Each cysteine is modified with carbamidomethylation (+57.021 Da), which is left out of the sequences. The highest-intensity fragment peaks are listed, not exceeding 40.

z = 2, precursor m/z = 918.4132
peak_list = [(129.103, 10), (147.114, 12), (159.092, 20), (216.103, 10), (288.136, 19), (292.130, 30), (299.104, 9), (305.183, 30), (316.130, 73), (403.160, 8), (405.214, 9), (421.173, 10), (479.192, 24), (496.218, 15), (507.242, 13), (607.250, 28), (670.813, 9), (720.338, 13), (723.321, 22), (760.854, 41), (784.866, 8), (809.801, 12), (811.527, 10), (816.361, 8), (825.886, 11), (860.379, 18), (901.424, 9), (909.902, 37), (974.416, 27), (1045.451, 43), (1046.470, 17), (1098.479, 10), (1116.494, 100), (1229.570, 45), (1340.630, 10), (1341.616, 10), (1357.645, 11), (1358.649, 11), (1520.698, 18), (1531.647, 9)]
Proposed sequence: WEYQIAANHSESDGTK (very strong)
Modified residues: none; Elemental formula: C79H114N22O29; Monoisotopic mass: 1834.8122 Da; Precursor error: -0.2 ppm; Share of listed intensity explained: 87%; Precursor neutral mass: 1834.812 Da; Peptide ends: one end was not made by the enzyme; Stretches of unproven order: W1-E2, S10-E11, S12-D13, G14-T15
Ions assigned:
1116.494,y11
316.130,b2
1229.570,y12
1045.451,y10
760.854,y14++
909.902,precursor-NH3++
292.130,int YQ
305.183,y3
607.250,b4
974.416,y9
479.192,b3
723.321,y7
159.092,immonium W
288.136,a2
1520.698,y14
860.379,y8
720.338,b5
507.242,y5
147.114,y1
1358.649,y13 M+1
1357.645,y13
129.103,y1-H2O
1340.630,y13-NH3
421.173,int EYQ
1098.479,y11-H2O
405.214,int YQI
670.813,y13-NH3++
1531.647,b13
403.160,int EYQ-H2O
816.361,y15-H2O++

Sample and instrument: Proteolytic enzyme: trypsin. How were the spectra acquired? On LTQ Orbitrap Elite, using HCD.